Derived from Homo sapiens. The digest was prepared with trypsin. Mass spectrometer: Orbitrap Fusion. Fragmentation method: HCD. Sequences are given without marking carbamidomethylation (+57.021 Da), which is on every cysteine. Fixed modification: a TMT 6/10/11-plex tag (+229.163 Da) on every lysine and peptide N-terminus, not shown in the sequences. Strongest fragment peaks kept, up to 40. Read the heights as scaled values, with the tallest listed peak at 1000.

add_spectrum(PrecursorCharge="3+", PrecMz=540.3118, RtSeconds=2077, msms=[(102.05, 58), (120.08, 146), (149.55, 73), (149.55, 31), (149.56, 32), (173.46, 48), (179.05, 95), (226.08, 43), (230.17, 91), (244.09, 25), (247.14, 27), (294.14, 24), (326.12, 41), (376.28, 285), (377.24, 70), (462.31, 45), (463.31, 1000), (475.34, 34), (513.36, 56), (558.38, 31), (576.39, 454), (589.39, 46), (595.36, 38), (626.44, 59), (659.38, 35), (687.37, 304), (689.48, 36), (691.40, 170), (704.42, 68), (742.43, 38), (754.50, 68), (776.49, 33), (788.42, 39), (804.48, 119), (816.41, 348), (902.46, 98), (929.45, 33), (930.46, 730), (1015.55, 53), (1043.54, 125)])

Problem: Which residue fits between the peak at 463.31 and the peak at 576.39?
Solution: Gap: 113.08 | Match: leucine or isoleucine (L/I) | Residue mass: 113.08

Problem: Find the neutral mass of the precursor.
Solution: 1617.914 Da, from (m/z − 1.00728) × 3.

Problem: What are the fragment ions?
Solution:
| m/z | ion |
|---|---|
| 102.05 | E immonium |
| 120.08 | F immonium |
| 226.08 | EN-H2O internal |
| 230.17 | whole tag |
| 244.09 | EN internal |
| 376.28 | y(1) |
| 377.24 | b(1) |
| 463.31 | y(2) |
| 558.38 | y(3)-H2O |
| 576.39 | y(3) |
| 659.38 | a(3) |
| 687.37 | b(3) |
| 689.48 | y(4) |
| 788.42 | a(4) |
| 816.41 | b(4) |
| 902.46 | a(5) |
| 930.46 | b(5) |
| 1015.55 | a(6) |
| 1043.54 | b(6) |

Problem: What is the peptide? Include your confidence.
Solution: FYFENLLSK, probability 99%

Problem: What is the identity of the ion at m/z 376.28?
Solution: mz=376.28; ion=y(1); description=the last residue (K), charge 1+

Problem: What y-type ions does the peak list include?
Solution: y1, y2, y3 and y4.